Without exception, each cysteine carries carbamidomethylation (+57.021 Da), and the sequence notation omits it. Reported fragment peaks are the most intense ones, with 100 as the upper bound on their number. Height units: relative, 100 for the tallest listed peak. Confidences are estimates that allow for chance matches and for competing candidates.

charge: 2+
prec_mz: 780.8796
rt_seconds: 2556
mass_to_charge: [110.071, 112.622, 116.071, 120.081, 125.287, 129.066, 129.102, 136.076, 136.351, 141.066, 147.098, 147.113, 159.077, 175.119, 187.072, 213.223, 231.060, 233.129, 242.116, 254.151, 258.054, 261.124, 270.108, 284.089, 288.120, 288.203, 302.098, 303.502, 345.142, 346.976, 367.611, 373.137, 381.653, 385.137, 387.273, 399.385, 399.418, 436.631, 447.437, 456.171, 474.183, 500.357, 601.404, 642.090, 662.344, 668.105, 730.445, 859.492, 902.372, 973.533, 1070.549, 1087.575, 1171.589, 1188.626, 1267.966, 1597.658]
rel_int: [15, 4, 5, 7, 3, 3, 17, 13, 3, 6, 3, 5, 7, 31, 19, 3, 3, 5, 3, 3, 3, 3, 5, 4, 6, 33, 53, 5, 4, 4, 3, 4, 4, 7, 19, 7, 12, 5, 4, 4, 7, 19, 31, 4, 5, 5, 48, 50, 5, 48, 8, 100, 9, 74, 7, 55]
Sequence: ADDATNNEETLVLR, 0.99
Modified residues: none
Calculated monoisotopic mass: 1559.7427 Da
Error: +1.2 ppm
Intensity explained: 72%
Bond coverage: 12 of 13
Fragment ions:
- 159.077: a2
- 175.119: y1
- 187.072: b2
- 231.060: DD internal
- 270.108: DAT-H2O internal
- 284.089: b3-H2O
- 288.120: DAT internal
- 288.203: y2
- 302.098: b3
- 345.142: a4
- 373.137: b4
- 387.273: y3
- 456.171: b5-H2O
- 474.183: b5
- 500.357: y4
- 601.404: y5
- 730.445: y6
- 859.492: y7
- 973.533: y8
- 1070.549: y9-NH3
- 1087.575: y9
- 1171.589: y10-NH3
- 1188.626: y10

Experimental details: Source organism: Schistosoma mansoni. Recorded for this sample: material: esophageal fragment; time: adult, 45 days after mouse infection. Digestion: trypsin.